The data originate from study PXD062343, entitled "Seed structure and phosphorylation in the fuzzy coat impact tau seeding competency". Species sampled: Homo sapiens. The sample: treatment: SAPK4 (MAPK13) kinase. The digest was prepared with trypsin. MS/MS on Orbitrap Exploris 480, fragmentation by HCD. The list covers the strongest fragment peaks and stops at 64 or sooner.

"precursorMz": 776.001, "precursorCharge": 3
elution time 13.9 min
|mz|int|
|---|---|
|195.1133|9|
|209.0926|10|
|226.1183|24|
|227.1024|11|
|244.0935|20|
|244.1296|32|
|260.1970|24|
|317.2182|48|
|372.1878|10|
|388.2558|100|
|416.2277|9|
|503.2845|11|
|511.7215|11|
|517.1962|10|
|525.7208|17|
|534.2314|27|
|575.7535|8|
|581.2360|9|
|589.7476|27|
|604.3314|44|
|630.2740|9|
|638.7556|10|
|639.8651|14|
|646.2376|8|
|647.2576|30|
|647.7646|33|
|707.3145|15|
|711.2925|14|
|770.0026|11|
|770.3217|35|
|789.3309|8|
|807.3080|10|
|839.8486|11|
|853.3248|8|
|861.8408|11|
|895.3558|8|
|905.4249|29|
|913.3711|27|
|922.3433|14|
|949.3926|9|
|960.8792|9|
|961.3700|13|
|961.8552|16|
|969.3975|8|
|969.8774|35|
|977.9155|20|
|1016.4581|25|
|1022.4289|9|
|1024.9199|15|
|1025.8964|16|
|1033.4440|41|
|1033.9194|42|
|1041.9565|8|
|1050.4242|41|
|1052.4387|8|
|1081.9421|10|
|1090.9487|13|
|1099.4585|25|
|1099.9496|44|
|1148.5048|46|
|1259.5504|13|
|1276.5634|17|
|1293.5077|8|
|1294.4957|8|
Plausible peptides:
1) KDQGGYTM(diox)HQDQEGDTDAGLK, 0.70
Measured neutral mass: 2324.981 Da
Peak labels: 226.1183: b2-H2O, 227.1024: b2-NH3, 244.0935: DQ internal, 244.1296: b2, 260.1970: y2, 317.2182: y3, 372.1878: b3, 388.2558: y4, 503.2845: y5, 525.7208: b9++, 581.2360: b10-NH3++, 589.7476: b10++, 604.3314: y6, 630.2740: y12-NH3++, 638.7556: b11-NH3++, 647.2576: b11++, 647.7646: b11++ M+1, 707.3145: y13++, 711.2925: b12++, 770.0026: p-H2O+++, 770.3217: p-NH3+++, 853.3248: b15-NH3++, 861.8408: b15++, 895.3558: b8-H2O, 905.4249: y9, 913.3711: b8, 949.3926: y17++, 960.8792: b17-H2O++, 961.3700: b17-NH3++, 969.3975: y18-NH3++, 969.8774: b17++, 977.9155: y18++, 1016.4581: y10-NH3, 1033.9194: b19++, 1050.4242: b9, 1081.9421: b20-NH3++, 1090.9487: y20-NH3++, 1099.4585: y20++, 1148.5048: y11, 1259.5504: y12-NH3, 1276.5634: y12, 1293.5077: b11